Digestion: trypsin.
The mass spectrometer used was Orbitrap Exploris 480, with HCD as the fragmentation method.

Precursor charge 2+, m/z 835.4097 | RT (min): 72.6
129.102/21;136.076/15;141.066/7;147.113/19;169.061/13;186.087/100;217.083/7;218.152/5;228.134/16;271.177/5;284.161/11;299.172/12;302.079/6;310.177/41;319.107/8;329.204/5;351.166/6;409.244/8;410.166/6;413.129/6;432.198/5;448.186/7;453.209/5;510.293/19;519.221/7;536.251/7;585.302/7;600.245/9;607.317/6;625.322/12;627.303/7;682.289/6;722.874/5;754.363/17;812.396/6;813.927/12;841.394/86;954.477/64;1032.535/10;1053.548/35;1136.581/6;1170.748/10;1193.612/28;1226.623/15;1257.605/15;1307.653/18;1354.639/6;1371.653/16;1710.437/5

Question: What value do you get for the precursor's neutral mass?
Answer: 1668.805 Da, i.e. (m/z − 1.00728) × 2.

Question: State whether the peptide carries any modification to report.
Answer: Yes, as follows: oxidation on M6.

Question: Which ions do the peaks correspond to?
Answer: 129.102 -> y1-H2O+; 136.076 -> imm Y; 147.113 -> y1+; 169.061 -> b2-NH3+; 186.087 -> b2+; 217.083 -> internal-SE; 228.134 -> internal-NL; 271.177 -> a3+; 299.172 -> b3+; 310.177 -> y2+; 319.107 -> internal-NGM(ox); 409.244 -> y3+; 453.209 -> b5-NH3+; 510.293 -> y4+; 600.245 -> b6-NH3+; 625.322 -> y5+; 754.363 -> y6+; 812.396 -> b8-NH3+; 841.394 -> y7+; 954.477 -> y8+; 1053.548 -> y9+; 1136.581 -> y10-CH4SO+; 1193.612 -> y11-CH4SO+; 1257.605 -> y11+; 1307.653 -> y12-CH4SO+; 1371.653 -> y12+

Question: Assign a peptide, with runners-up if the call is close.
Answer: ANLNGM(ox)VISEDTVYK (firm, 99%)

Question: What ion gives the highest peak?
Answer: Ion b2+ is the peak at m/z 186.087: the first 2 residues (AN), charge 1+.

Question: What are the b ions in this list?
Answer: b2 and b3.

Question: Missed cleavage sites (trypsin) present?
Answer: There are none.